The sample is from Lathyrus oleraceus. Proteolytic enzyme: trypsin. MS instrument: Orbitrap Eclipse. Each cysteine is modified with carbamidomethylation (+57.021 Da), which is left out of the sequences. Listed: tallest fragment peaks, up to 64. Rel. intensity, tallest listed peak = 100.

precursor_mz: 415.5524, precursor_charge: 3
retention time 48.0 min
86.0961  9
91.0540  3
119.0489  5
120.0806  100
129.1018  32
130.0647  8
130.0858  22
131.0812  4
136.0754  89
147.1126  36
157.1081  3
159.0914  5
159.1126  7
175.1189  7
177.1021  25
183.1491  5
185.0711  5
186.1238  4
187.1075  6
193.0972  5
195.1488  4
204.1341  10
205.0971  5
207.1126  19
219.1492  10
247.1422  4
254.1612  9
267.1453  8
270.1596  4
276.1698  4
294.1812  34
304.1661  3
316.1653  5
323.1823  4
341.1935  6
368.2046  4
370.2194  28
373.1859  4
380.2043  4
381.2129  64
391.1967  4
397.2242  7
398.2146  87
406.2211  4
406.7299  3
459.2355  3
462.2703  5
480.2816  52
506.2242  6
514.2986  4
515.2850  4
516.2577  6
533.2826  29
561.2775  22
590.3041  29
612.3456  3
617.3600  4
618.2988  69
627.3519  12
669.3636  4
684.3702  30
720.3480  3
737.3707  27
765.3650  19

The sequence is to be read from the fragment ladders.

Precursor (3+) at m/z 415.5524: neutral mass 1243.635 Da.

y fragments, read from the C-terminus, starting with one water and one proton (19.018):
y1 147.1126: +128.0948 = K
y2 294.1812: +147.0686 = F
y3 381.2129: +87.0317 = S
y4 480.2816: +99.0687 = V
y5 627.3519: +147.0703 = F
y6 684.3702: +57.0183 = G
Mass difference, last y ion to MH+: 560.27 = an unassigned stretch

b series, N-terminal residue first, counted from a proton (1.007):
b2 254.1612: +253.1539 = maybe P + R; order not shown
b3 341.1935: +87.0323 = S
b4 398.2146: +57.0211 = G
b5 561.2775: +163.0629 = Y
b6 618.2988: +57.0213 = G
b7 765.3650: +147.0662 = F

From these steps alone: [253.1539 Da]SGYGFVSFK.

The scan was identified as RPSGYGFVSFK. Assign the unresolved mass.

253.1539 Da is RP, whose residues add up to 253.154.
Whole peptide: calculated 1243.635 Da, measured 1243.635.

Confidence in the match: 99%
Interpreted peaks:
m/z 147.1126: y1 +K
m/z 294.1812: y2 +F
m/z 381.2129: y3 +S
m/z 480.2816: y4 +V
m/z 627.3519: y5 +F
m/z 684.3702: y6 +G
m/z 254.1612: b2 +RP
m/z 341.1935: b3 +S
m/z 398.2146: b4 +G
m/z 561.2775: b5 +Y
m/z 618.2988: b6 +G
m/z 765.3650: b7 +F
m/z 129.1018: y1-18
m/z 130.0858: y1-17
m/z 276.1698: y2-18
m/z 462.2703: y4-18
m/z 323.1823: b3-18
m/z 380.2043: b4-18
m/z 370.2194: a4
m/z 533.2826: a5
m/z 590.3041: a6
m/z 737.3707: a7
m/z 159.1126: int(VS-28)
m/z 177.1021: int(GF-28)
m/z 187.1075: int(VS)
m/z 205.0971: int(GF)
m/z 219.1492: int(FV-28)
m/z 247.1422: int(FV)
m/z 304.1661: int(GFV)
m/z 391.1967: int(GFVS)
m/z 120.0806: immonium F
m/z 136.0754: immonium Y